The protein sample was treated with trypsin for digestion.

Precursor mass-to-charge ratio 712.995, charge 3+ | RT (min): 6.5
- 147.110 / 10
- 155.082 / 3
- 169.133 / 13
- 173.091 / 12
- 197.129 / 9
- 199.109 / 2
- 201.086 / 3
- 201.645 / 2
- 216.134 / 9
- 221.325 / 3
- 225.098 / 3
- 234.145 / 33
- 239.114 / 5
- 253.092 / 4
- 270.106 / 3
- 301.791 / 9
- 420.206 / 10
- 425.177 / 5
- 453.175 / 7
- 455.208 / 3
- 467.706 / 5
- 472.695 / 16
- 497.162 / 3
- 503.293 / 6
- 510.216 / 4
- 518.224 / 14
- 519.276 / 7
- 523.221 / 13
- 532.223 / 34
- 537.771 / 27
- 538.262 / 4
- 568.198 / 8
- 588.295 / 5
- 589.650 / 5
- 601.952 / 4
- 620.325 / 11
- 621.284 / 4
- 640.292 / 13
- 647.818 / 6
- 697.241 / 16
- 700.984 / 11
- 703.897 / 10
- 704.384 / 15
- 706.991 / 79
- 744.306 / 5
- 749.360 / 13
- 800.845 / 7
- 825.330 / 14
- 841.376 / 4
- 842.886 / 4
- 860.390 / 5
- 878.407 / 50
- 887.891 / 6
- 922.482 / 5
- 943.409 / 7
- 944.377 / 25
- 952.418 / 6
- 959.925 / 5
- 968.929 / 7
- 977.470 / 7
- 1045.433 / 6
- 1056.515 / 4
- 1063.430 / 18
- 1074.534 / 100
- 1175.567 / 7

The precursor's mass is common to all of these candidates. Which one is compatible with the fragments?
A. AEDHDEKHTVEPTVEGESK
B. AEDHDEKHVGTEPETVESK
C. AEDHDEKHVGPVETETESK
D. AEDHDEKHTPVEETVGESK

D, i.e. AEDHDEKHTPVEETVGESK. Looking at matched b and y ions, we get 17 for A, 11 for B, 11 for C and 21 for D.

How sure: 99%
Interpreted peaks:
mz,ion
234.145,y2
420.206,y4
519.276,y5
620.325,y6
749.360,y7
878.407,y8
977.470,y9
1074.534,y10
537.771,y10^2
1175.567,y11
588.295,y11^2
968.929,y17^2
201.086,b2
453.175,b4
568.198,b5
697.241,b6
825.330,b7
1063.430,b9
532.223,b9^2
887.891,b16^2
952.418,b17^2
216.134,y2-H2O
860.390,y8-H2O
1056.515,y10-H2O
647.818,y12-H2O^2
959.925,y17-H2O^2
944.377,b8-H2O
472.695,b8-H2O^2
1045.433,b9-H2O
523.221,b9-H2O^2
621.284,b11-H2O^2
800.845,b14-H2O^2
943.409,b17-H2O^2
173.091,a2
425.177,a4
706.991,parent-H2O^3
169.133,internal PV-CO
197.129,internal PV
199.109,internal TP
225.098,internal DH-CO
239.114,internal HT
253.092,internal DH
497.162,internal EDHD